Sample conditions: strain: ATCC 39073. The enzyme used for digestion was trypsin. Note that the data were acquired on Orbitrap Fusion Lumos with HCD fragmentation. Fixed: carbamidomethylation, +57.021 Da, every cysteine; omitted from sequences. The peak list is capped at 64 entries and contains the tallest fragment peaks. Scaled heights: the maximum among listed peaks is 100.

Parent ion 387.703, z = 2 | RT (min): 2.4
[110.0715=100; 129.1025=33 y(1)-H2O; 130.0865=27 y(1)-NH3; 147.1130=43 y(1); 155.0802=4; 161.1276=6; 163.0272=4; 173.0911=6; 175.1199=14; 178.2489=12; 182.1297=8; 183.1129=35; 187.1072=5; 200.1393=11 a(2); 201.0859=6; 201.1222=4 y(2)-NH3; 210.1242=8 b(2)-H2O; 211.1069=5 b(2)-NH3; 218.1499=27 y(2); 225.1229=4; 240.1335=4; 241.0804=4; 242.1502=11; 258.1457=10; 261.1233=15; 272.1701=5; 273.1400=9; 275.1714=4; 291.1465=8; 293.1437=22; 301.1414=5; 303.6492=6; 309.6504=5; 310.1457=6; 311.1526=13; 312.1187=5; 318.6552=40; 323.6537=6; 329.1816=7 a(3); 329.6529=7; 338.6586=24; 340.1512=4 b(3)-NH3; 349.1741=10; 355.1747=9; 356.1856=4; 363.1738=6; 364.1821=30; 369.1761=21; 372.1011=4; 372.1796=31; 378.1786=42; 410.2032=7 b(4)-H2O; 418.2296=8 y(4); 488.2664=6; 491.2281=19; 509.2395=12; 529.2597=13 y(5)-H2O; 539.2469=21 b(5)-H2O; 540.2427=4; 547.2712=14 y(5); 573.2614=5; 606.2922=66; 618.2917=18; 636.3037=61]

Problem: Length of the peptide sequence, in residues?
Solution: Number of residues: 7.

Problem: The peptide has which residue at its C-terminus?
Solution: Lysine, written K.

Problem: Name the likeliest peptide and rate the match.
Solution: QVEAEAK
Confidence: very likely, 95%
Close rivals: none

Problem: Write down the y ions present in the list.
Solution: y1, y2, y4 and y5.

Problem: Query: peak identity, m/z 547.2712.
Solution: Peak m/z 547.2712 -> y(5): the last 5 residues (EAEAK), charge 1+.

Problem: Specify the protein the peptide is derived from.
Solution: Ribonuclease Y (rny, Q2RJJ4), residues 161 to 167; number of other genes with the same peptide: 1.